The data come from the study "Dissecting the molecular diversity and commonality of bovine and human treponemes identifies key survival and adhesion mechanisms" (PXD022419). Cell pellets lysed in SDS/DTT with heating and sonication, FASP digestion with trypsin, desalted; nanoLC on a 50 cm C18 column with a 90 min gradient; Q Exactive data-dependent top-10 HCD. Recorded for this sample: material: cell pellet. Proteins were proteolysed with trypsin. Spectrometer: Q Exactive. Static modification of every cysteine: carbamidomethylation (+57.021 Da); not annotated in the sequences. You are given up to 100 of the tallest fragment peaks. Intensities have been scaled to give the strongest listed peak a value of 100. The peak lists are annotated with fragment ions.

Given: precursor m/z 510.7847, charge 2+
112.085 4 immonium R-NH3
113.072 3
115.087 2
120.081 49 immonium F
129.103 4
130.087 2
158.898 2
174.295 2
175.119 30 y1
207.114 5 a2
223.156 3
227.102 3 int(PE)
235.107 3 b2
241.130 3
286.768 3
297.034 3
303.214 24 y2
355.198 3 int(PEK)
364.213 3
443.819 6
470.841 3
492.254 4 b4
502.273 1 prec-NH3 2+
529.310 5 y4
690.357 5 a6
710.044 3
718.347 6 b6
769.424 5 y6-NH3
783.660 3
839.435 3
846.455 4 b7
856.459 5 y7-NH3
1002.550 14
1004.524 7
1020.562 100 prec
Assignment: FSTRPEKR, 99%
Modifications: none
Formula: C44H73N15O13
Matched intensity: 79%
Bond coverage: 4 of 7
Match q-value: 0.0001
Measured neutral mass: 1019.555 Da
Residues the ladder does not order: F1-S2, T3-R4, P5-E6